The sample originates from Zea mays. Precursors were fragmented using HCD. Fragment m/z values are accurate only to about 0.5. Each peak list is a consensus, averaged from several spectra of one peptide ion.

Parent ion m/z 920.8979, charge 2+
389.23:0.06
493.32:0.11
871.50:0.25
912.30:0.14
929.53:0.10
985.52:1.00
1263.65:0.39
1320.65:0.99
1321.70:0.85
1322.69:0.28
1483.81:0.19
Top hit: SAAAGYGYDGGAGAGYGYGR
Est. probability: 90%
Formula: C80H109N23O28 | Monoisotopic mass: 1839.7812 Da | Backbone bonds with an ion: 5 of 19 | Stretches of unproven order: S1-G5, Y8-D9, A12-R20
Peak labels:
* 493.32 = a6 or y11^2+
* 871.50 = y9
* 912.30 = precursor-18^2+
* 985.52 = y11
* 1263.65 = y13
* 1320.65 = y14
* 1321.70 = y14 13C
* 1483.81 = y15